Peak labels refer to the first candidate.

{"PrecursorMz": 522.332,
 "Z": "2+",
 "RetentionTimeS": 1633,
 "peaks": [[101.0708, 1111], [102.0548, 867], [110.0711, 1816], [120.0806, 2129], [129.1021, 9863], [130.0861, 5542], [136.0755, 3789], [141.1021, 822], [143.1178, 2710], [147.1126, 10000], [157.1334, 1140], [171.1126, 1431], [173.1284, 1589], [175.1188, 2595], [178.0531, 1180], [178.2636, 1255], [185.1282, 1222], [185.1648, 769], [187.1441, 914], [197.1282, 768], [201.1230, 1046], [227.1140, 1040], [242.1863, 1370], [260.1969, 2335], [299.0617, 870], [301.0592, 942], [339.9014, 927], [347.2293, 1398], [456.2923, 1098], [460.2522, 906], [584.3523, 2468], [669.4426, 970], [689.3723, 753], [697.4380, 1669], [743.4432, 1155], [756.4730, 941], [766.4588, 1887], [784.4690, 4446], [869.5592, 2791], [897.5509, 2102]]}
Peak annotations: 147.1126 is y1 +K; 260.1969 is y2 +I; 347.2293 is y3 +S; 456.2923 is b4; 584.3523 is b5 +Q; 697.4380 is b6 +L; 784.4690 is b7 +S; 897.5509 is b8 +I; 129.1021 is y1-18; 130.0861 is y1-17; 242.1863 is y2-18; 227.1140 is b2-17; 766.4588 is b7-18; 669.4426 is a6; 756.4730 is a7; 869.5592 is a8; 173.1284 is int. LS-28; 201.1230 is int. LS; 101.0708 is immonium Q
Likeliest peptide: SRVIQLSIK
Conf.: 99%
Other possibilities: none in contention
Modifications: none
Molecular formula: C46H86N14O13
Calculated monoisotopic mass: 1042.6499 Da
Intensity explained: 65%
Bonds covered: 5 of 8
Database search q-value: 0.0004
Precursor neutral mass: 1042.649 Da
Residues whose order the peaks leave open: S1-I4

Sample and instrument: Protein digestion was performed with trypsin. Data were collected with HCD fragmentation on Orbitrap Fusion Lumos.